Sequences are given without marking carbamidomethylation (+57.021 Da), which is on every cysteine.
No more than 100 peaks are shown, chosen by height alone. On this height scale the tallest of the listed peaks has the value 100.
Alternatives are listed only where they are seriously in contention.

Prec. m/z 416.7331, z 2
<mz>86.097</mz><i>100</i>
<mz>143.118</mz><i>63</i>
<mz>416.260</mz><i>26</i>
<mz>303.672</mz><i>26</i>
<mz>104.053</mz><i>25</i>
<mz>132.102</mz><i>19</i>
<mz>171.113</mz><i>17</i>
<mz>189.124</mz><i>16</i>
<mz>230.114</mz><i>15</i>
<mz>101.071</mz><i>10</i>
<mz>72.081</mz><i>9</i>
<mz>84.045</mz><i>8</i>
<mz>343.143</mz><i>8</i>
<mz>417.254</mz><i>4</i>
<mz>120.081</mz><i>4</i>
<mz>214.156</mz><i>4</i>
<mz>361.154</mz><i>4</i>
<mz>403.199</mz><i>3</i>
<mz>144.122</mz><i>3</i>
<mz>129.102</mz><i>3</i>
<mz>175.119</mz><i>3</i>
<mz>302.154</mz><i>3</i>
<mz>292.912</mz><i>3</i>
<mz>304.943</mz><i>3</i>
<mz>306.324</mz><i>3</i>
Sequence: GLMTQLGI
Confidence: firm
Alternatives: none found
Calculated mass: 831.4524 Da
Mass error: -0.9 ppm
Intensity explained: 77%
Bonds covered: 5 of 7
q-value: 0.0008
Source protein: LytTR family transcriptional regulator DNA-binding domain-containing protein (IGS65_005710, A0AAX1K1C5)
Position in protein: 145-152
Measured neutral mass: 831.452 Da
Matched peaks: 86.097 -> immonium L/I, 143.118 -> a(2), 104.053 -> immonium M, 132.102 -> y(1), 171.113 -> b(2), 189.124 -> y(2), 230.114 -> internal TQ, 101.071 -> immonium Q, 84.045 -> immonium Q-NH3, 343.143 -> internal MTQ-H2O, 361.154 -> internal MTQ, 403.199 -> b(4), 144.122 -> a(2) 13C, 302.154 -> b(3)

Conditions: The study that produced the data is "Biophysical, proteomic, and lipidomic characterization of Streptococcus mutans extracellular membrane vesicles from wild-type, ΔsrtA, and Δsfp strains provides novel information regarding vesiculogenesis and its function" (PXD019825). The sample analysed here came from Streptococcus mutans serotype C. Sample details: material: cytoplasmic membrane; medium: Terleckyj defined medium; genotype: wild type. Digested with trypsin. Spectra were acquired on Q Exactive HF.